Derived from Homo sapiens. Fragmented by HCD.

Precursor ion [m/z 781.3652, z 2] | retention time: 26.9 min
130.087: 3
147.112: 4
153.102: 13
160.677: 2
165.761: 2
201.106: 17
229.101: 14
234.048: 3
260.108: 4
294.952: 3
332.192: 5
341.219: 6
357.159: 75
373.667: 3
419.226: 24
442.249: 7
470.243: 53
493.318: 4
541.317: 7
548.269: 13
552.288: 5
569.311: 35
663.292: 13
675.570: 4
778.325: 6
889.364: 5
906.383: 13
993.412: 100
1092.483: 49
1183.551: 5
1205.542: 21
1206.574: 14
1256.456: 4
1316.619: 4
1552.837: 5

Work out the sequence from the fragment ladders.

A precursor at m/z 781.3652 with charge 2+ means a neutral mass of 1560.716 Da.

y fragments, read from the C-terminus, starting with one water and one proton (19.018):
y1 147.112: +128.094 = K
y3 332.192: +185.080 = tentatively A + N, or G + Q, order unknown
y4 419.226: +87.034 = S
y5 548.269: +129.043 = E
y6 663.292: +115.023 = D
y7 778.325: +115.033 = D
y8 906.383: +128.058 = Q
y9 993.412: +87.029 = S
y10 1092.483: +99.071 = V
Delta (MH+ - last y): 469.24 = residues left unassigned

b-ion series, N-terminus onward, starting at 1.007 (a proton):
b2 229.101: +228.094 = tentatively D + L/I, or E + V, or M + P, or N + N, order unknown
b3 357.159: +128.058 = Q
b4 470.243: +113.084 = L/I
b5 569.311: +99.068 = V

The steps fix <228.094>QLVSQDDES<185.080>K, where a mass stands for residues that they leave open. Read L as L or I.

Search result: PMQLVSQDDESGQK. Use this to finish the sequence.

228.094: PM, 228.093 by calculation
185.080: GQ, 185.080 by calculation
Whole peptide: calculated 1560.709 Da, measured 1560.716.

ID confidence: almost certain, 99%
Identified fragments: 993.41 y9, 357.16 b3, 470.24 b4, 1092.48 y10, 569.31 b5, 419.23 y4, 201.11 a2, 229.10 b2, 548.27 y5, 663.29 y6, 906.38 y8, 442.25 a4, 541.32 a5, 341.22 internal QLV, 778.33 y7, 552.29 b5-NH3, 889.36 y8-NH3, 332.19 y3, 260.11 internal MQ, 147.11 y1, 130.09 y1-NH3